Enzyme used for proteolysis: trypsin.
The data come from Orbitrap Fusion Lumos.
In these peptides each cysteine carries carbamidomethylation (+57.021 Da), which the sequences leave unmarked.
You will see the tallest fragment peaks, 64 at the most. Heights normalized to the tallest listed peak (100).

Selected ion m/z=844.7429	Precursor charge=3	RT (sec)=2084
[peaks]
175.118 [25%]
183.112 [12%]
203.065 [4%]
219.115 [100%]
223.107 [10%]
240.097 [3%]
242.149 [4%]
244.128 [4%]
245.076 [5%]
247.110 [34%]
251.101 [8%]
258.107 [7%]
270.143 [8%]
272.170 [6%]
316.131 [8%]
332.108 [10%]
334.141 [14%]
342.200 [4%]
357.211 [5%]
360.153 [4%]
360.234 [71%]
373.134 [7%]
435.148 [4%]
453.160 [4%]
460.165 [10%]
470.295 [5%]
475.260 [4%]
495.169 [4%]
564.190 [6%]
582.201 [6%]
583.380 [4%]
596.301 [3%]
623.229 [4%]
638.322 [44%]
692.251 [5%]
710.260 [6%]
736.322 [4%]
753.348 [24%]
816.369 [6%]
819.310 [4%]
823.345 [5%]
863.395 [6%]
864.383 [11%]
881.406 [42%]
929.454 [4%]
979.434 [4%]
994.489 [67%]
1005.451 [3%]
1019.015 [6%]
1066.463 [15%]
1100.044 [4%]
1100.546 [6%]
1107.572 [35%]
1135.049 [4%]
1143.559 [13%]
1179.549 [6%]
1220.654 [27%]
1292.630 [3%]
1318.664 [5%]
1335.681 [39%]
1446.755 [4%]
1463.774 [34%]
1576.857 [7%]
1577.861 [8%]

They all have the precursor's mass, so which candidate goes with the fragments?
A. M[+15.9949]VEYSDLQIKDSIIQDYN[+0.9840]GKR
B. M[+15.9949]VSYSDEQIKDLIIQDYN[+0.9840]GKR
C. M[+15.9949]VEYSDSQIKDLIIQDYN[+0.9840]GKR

Select B (M[+15.9949]VSYSDEQIKDLIIQDYN[+0.9840]GKR). The matched b and y ions number 11 for A, 17 for B and 15 for C.

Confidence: 0.99
Interpreted peaks: y1 (175.118), b2-CH4SO (183.112), int. SD (203.065), a2 (219.115), int. SY-CO (223.107), int. EQ-H2O (240.097), int. QI (242.149), int. KD (244.128), int. DE (245.076), b2 (247.110), int. SY (251.101), int. EQ (258.107), b3-CH4SO (270.143), b3-H2O (316.131), int. SDE (332.108), b3 (334.141), int. DLI (342.200), int. IKD (357.211), y3 (360.234), int. DEQ (373.134), int. SYSD (453.160), int. SDEQ (460.165), int. IKDL (470.295), y4 (475.260), int. YSDE (495.169), y5 (638.322), y6-NH3 (736.322), y6 (753.348), y7-H2O (863.395), y7-NH3 (864.383), y7 (881.406), y8 (994.489), b9-CH4SO (1005.451), y18^2+ (1100.044), y18^2+ M+1 (1100.546), y9 (1107.572), y19-NH3^2+ (1135.049), y19^2+ (1143.559), b20^2+ (1179.549), y10 (1220.654), y11-NH3 (1318.664), y11 (1335.681), y12-NH3 (1446.755), y12 (1463.774), y13 (1576.857), y13 M+1 (1577.861)